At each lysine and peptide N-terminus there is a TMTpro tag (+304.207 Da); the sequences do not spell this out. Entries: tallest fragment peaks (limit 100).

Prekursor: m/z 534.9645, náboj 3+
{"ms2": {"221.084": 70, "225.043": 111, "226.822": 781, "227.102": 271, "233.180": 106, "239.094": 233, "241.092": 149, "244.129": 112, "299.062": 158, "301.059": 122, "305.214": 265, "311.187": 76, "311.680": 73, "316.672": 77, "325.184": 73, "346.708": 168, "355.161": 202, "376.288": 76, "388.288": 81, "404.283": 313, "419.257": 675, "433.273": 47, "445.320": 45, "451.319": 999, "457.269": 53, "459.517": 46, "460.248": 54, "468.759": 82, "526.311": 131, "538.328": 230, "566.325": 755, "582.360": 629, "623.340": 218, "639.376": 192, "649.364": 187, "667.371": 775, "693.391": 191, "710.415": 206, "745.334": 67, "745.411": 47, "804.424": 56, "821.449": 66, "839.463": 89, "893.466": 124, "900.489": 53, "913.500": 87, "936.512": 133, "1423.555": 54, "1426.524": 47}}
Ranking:
1. NFTPEQMK (prob. 0.99)
Formula: C59[13C]14H117N13[15N]4O20S; Calculated mass: 1601.8733 Da; Precursor mass error: -1.0 ppm; Share of listed intensity explained: 62%; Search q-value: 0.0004; From protein: Regulatory protein (phcB, Q6MIS7); Position in protein: 216-223; Species: Bdellovibrio bacteriovorus; Measured neutral mass: 1601.872 Da
Matched peaks:
m/z 227.10: internal PE
m/z 305.21: intact tag
m/z 355.16: internal PEQ
m/z 419.26: b_1
m/z 451.32: y_1
m/z 460.25: y_5-NH3²⁺
m/z 468.76: y_5²⁺
m/z 538.33: a_2
m/z 566.33: b_2
m/z 582.36: y_2
m/z 639.38: a_3
m/z 649.36: b_3-H2O
m/z 667.37: b_3
m/z 693.39: y_3-NH3
m/z 710.42: y_3
m/z 821.45: y_4-H2O
m/z 839.46: y_4
m/z 893.47: b_5
m/z 936.51: y_5

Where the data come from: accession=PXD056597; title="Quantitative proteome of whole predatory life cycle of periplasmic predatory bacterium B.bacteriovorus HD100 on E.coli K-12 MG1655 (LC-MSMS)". Species of origin: Bdellovibrio bacteriovorus HD100. The sample: strain: HD100 and K-12 MG1655; material: cell pellet; genotype: wild type; medium: Ca/HEPES buffer. Protease used: trypsin. Note that the instrument was Orbitrap Fusion Lumos.